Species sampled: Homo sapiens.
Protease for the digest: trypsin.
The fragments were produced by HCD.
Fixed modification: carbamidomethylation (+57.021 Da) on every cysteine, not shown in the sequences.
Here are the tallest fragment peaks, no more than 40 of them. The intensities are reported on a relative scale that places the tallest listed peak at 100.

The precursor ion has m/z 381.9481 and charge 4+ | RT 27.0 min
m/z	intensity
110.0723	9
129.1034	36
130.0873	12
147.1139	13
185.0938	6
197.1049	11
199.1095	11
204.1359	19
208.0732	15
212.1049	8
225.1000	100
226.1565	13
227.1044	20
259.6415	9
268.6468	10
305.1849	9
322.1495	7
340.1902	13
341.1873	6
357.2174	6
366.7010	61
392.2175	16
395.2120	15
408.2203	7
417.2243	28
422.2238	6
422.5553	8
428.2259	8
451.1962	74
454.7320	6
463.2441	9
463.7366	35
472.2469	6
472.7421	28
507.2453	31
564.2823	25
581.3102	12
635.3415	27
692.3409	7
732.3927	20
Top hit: SHPELQTPKDSTGK (confident, 99%)
Formula: C64H105N19O24 | Error: +3.5 ppm | Matched intensity: 80% | Species: Homo sapiens | Observed mass: 1523.763 Da | Order taken from the database: S1-H2
Assigned peaks: 147.1139 is y1; 204.1359 is y2; 305.1849 is y3; 392.2175 is y4; 507.2453 is y5; 635.3415 is y6; 732.3927 is y7; 366.7010 is y7++; 417.2243 is y8++; 225.1000 is b2; 322.1495 is b3; 451.1962 is b4; 564.2823 is b5; 692.3409 is b6; 129.1034 is y1-H2O; 130.0873 is y1-NH3; 408.2203 is y8-H2O++; 472.2469 is y9-H2O++; 472.7421 is y9-NH3++; 197.1049 is a2; 199.1095 is int. TP; 226.1565 is int. PK; 227.1044 is int. PE; 340.1902 is int. PEL; 341.1873 is int. PKD; 110.0723 is immonium H